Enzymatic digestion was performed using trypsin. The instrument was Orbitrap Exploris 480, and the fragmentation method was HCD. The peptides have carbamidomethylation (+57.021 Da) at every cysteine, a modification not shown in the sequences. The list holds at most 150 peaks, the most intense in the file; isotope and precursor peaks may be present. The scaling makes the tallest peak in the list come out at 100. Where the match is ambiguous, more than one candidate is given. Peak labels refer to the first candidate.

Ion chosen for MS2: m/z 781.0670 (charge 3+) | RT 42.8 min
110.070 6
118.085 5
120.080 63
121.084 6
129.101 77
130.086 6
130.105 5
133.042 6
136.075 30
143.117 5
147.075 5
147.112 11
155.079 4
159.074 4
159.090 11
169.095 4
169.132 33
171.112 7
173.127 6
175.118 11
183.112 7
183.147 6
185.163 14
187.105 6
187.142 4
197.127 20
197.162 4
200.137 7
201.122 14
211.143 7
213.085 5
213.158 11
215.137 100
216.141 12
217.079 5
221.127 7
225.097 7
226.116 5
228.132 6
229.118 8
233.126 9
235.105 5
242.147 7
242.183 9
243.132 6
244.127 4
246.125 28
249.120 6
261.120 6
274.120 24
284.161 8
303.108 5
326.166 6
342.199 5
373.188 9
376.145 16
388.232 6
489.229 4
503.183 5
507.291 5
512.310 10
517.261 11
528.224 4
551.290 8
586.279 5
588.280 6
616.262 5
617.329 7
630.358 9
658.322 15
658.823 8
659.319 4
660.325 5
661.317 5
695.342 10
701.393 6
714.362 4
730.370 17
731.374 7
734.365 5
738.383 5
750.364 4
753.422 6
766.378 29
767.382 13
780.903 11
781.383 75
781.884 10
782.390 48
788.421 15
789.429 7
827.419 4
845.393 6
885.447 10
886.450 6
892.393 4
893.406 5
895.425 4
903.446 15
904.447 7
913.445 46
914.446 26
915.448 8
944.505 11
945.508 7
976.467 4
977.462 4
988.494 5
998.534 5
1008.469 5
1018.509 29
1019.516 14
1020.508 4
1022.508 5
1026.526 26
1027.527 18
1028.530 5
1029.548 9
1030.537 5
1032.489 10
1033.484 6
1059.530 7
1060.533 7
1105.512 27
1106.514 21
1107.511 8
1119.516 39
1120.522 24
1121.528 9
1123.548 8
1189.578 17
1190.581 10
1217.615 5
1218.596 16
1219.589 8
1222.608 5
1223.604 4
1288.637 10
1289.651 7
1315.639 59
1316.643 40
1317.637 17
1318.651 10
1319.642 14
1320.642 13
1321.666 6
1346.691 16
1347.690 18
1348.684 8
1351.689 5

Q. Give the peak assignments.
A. 110.07 [Imm-H], 120.08 [Imm-F], 121.08 [Imm-F M+1], 175.12 [y1], 225.10 [b2], 228.13 [internal-GGL], 388.23 [y4], 528.22 [internal-PVSED], 551.29 [b6], 630.36 [y6], 658.32 [y13++], 658.82 [y13++ M+1], 659.32 [y13++ M+2], 695.34 [b8], 701.39 [y7], 738.38 [a9], 766.38 [b9], 767.38 [b9 M+1], 788.42 [y8], 789.43 [y8 M+1], 885.45 [a10], 886.45 [a10 M+1], 903.45 [y9], 904.45 [y9 M+1], 913.45 [b10], 914.45 [b10 M+1], 915.45 [b10 M+2], 998.53 [a11], 1026.53 [b11], 1027.53 [b11 M+1], 1028.53 [b11 M+2], 1032.49 [y10], 1033.48 [y10 M+1], 1119.52 [y11], 1120.52 [y11 M+1], 1121.53 [y11 M+2], 1218.60 [y12], 1219.59 [y12 M+1], 1315.64 [y13], 1316.64 [y13 M+1], 1317.64 [y13 M+2], 1318.65 [y13 M+3]

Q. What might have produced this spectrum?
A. SHVGGLSGAFIPVSEDSAIEAAAR - near certain